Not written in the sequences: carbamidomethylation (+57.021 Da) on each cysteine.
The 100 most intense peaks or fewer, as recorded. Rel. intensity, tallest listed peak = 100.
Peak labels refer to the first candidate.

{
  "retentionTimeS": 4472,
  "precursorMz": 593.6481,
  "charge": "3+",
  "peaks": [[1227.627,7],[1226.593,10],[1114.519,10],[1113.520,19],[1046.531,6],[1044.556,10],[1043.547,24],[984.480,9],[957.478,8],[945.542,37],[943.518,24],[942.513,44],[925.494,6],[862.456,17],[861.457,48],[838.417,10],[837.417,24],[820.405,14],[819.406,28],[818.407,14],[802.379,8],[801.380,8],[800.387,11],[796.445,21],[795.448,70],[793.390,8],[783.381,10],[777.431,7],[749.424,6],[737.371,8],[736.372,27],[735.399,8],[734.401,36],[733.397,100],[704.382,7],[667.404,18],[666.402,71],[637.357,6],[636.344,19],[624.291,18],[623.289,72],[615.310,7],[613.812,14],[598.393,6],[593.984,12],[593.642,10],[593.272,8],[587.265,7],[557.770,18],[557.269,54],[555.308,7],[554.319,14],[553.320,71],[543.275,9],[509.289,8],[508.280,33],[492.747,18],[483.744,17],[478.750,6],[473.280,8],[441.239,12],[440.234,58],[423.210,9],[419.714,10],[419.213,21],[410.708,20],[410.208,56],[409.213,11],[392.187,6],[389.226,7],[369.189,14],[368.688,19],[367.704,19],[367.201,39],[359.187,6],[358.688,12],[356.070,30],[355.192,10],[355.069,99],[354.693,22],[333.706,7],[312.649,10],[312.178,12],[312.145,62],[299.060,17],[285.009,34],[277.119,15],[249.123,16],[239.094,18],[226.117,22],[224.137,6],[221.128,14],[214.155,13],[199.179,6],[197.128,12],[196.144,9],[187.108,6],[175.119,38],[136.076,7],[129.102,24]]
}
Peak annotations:
175.119: y1
312.178: y2
440.234: y3
553.320: y4
666.402: y5
333.706: y5 2+
795.448: y6
942.513: y7
1043.547: y8
636.344: y10 2+
555.308: y13 3+
623.289: b5
312.145: b5 2+
736.372: b6
368.688: b6 2+
837.417: b7
419.213: b7 2+
984.480: b8
492.747: b8 2+
1113.520: b9
557.269: b9 2+
1226.593: b10
613.812: b10 2+
423.210: y3-NH3
777.431: y6-H2O
389.226: y6-H2O 2+
925.494: y7-NH3
819.406: b7-H2O
410.208: b7-H2O 2+
483.744: b8-H2O 2+
187.108: a2
221.128: int(TF-CO)
249.123: int(TF)
277.119: int(FE)
312.649: b5 2+ M+1
369.189: b6 2+ M+1
410.708: b7-H2O 2+ M+1
419.714: b7 2+ M+1
441.239: y3 M+1
554.319: y4 M+1
557.770: b9 2+ M+1
624.291: b5 M+1
667.404: y5 M+1
737.371: b6 M+1
796.445: y6 M+1
820.405: b7-H2O M+1
838.417: b7 M+1
943.518: y7 M+1
1044.556: y8 M+1
1114.519: b9 M+1
Peptide matches: {"DVRHDITFELIQHR": 0.99}
Mods: none; Molecular formula: C78H123N25O23; Calculated monoisotopic mass: 1777.9224 Da; Mass error: +0.1 ppm; Intensity explained: 57%; Cleavages seen: 11 of 13; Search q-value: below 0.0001; Taxon: Bacillus atrophaeus

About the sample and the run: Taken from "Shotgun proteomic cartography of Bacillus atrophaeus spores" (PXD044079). The sample is from Bacillus atrophaeus ATCC 9372. Conditions of this sample: strain: ATCC 9372; material: spores; extract: SDS-PAGE single band, trypsin digest. The proteins had been digested by trypsin. Data acquired on Q Exactive HF.